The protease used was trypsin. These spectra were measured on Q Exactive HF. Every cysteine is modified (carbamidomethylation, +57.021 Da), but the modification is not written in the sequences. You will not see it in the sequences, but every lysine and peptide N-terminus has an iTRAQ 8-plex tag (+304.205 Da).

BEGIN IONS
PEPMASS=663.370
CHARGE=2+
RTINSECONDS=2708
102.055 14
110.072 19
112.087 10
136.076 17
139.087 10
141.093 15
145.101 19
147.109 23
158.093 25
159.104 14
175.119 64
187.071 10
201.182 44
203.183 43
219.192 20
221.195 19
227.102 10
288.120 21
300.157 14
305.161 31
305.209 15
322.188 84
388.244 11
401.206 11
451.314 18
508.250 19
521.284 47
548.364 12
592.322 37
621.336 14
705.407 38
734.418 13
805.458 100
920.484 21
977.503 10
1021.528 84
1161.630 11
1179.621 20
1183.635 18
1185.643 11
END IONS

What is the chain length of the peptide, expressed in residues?
The peptide has 9 residues.

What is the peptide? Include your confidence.
TDALIGEFR (0.99)

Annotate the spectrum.
| m/z | ion |
|---|---|
| 175.119 | y1 |
| 322.188 | y2 |
| 508.250 | y4 |
| 621.336 | y5 |
| 734.418 | y6 |
| 805.458 | y7 |
| 920.484 | y8 |
| 521.284 | b2 |
| 592.322 | b3 |
| 705.407 | b4 |
| 158.093 | y1-NH3 |
| 305.161 | y2-NH3 |
| 187.071 | internal DA |
| 300.157 | internal DAL |
| 102.055 | immonium E |
| 112.087 | immonium R-NH3 |

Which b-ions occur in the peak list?
b2, b3 and b4.